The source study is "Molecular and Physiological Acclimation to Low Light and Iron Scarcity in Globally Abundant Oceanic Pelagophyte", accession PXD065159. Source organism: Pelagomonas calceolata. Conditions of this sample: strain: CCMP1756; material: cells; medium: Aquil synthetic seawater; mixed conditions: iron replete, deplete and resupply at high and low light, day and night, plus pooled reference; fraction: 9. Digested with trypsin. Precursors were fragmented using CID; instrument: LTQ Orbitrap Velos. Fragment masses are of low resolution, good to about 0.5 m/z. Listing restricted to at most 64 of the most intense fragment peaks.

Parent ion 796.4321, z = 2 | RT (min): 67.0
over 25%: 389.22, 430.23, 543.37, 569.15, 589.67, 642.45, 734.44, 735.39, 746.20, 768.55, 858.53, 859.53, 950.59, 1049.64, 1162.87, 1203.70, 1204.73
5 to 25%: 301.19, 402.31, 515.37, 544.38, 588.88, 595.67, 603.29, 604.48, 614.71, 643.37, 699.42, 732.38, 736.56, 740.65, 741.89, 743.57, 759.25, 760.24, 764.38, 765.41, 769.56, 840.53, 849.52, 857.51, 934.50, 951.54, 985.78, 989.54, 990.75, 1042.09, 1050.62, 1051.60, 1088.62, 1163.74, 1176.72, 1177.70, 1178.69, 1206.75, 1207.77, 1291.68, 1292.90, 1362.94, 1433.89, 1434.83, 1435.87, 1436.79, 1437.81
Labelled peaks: 389.22 [y3], 603.29 [y5], 734.44 [y6], 849.52 [y7], 950.59 [y8], 1049.64 [y9], 1162.87 [y10], 1291.68 [y11], 301.19 [b1], 430.23 [b2], 543.37 [b3], 642.45 [b4], 743.57 [b5], 858.53 [b6], 989.54 [b7], 1088.62 [b8], 1203.70 [b9], 840.53 [b6-H2O], 402.31 [a2], 515.37 [a3], 544.38 [b3 isotope], 643.37 [b4 isotope], 735.39 [y6 isotope], 859.53 [b6 isotope], 951.54 [y8 isotope], 1050.62 [y9 isotope], 1163.74 [y10 isotope], 1204.73 [b9 isotope]
Shortlist: {"[+229.1629]-AELVTDMVDLTR": "99%"}
Calculated monoisotopic mass: 1590.8490 Da | Mass error: +0.4 ppm | Bond coverage: 9 of 11 | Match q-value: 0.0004 | Taxon: Pelagomonas calceolata | Neutral mass: 1590.850 Da